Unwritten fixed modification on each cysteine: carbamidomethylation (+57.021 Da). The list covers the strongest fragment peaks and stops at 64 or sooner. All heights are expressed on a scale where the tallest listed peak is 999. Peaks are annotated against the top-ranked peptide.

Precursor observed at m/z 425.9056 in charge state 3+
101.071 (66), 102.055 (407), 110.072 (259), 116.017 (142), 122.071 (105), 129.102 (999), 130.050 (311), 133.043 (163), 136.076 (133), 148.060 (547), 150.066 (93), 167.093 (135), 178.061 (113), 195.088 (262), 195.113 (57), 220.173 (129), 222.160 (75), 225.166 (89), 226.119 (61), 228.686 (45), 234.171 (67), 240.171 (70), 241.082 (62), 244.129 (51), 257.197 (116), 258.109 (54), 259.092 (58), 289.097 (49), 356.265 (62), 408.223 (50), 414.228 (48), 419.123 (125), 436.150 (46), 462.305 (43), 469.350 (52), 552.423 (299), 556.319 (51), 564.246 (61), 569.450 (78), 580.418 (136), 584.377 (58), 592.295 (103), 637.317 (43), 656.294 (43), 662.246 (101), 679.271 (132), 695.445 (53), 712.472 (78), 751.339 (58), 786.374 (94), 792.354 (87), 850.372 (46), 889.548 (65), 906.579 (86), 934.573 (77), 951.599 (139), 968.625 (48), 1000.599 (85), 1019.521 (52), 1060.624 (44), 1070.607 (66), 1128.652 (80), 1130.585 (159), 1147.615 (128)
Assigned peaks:
  148.060 y1
  436.150 y3
  564.246 y4
  679.271 y5
  792.354 y6
  1019.521 y8
  1147.615 y9
  257.197 b2
  129.102 b2++
  712.472 b6
  1000.599 b8
  1128.652 b9
  130.050 y1-H2O
  258.109 y2-H2O
  259.092 y2-NH3
  419.123 y3-NH3
  662.246 y5-NH3
  1130.585 y9-NH3
  240.171 b2-NH3
  234.171 b4-NH3++
  580.418 b5-NH3
  695.445 b6-NH3
  556.319 b9-NH3++
  244.129 internal DK
  289.097 internal CQ
  356.265 internal KKV
  469.350 internal KKVL
  101.071 Imm-Q
  102.055 Imm-E
  133.043 Imm-C(cam)
Sequence: KKKVLDKCQE
P(correct): 98%
Formula: C54H98N16O17S | Precursor mass error: -5.2 ppm | Intensity explained: 58% | From protein: Heat shock 70 kDa protein 1A (HSPA1A, P0DMV8) | Species: Homo sapiens | Measured neutral mass: 1274.695 Da | Specificity: one end was not made by the enzyme | Residues the ladder does not order: K3-V4

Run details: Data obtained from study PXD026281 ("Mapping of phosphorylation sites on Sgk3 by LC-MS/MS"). The biological source of the sample is Homo sapiens. The sample: strain: HEK 293T cells (expression host); material: purified recombinant Sgk3 protein; extract: GluC digest. Proteins were digested with Glu-C. Instrument = Q Exactive. Charge deconvolution was applied to those fragments whose charge was readable.